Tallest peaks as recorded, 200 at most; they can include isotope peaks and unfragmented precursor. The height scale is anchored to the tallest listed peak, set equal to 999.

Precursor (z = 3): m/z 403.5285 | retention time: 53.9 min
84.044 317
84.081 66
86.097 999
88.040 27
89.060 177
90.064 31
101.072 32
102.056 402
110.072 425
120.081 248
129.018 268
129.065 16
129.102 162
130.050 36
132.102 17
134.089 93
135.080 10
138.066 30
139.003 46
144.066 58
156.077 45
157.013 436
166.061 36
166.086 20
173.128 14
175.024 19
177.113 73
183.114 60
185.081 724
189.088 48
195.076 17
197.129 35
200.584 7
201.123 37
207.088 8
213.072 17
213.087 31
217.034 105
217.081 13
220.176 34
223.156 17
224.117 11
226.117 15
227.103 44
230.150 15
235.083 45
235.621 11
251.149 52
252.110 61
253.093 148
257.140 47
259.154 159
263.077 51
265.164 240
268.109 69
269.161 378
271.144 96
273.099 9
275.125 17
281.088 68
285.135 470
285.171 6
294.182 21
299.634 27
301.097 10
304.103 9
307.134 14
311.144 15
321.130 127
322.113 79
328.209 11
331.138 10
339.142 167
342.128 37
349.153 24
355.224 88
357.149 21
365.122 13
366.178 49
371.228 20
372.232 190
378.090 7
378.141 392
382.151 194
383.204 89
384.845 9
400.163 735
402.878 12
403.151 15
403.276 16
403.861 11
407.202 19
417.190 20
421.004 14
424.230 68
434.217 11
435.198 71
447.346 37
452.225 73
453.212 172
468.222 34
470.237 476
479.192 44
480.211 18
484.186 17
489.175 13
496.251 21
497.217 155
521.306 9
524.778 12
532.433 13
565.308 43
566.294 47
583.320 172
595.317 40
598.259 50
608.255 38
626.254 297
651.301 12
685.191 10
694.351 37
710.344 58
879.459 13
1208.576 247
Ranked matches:
#1 FHDPELSNHL [secure, 99%]
Elemental formula: C54H77N15O17
Calculated mass: 1207.5622 Da
Error: +1.2 ppm
Intensity explained: 58%
Neutral mass: 1207.564 Da
Order not shown by the fragments: F1-H2
Ions assigned: imm E-H2O at 84.044; imm L/I at 86.097; imm D at 88.040; imm E at 102.056; imm H at 110.072; imm F at 120.081; y1 at 132.102; internal LS-CO at 173.128; internal LS-H2O at 183.114; b3^2+ at 200.584; internal LS at 201.123; internal DP at 213.087; internal NH-CO at 224.117; internal PE at 227.103; y4^2+ at 235.621; y2-H2O at 251.149; internal NH at 252.110; internal HD at 253.093; a2 at 257.140; y2 at 269.161; b2 at 285.135; internal SNH-H2O at 321.130; internal SNH at 339.142; internal DPE at 342.128; y3-NH3 at 366.178; b3-H2O at 382.151; y3 at 383.204; b3 at 400.163; y4-H2O at 452.225; y4-NH3 at 453.212; y4 at 470.237; internal HDPE at 479.192; b4 at 497.217; y5-H2O at 565.308; y5-NH3 at 566.294; y5 at 583.320; a5 at 598.259; b5 at 626.254; y6-H2O at 694.351; p at 1208.576

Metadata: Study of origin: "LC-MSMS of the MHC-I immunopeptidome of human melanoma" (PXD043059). Sample origin: Homo sapiens. No protease step here; the peptides were measured undigested. The mass spectrometer used for acquisition was orbitrap.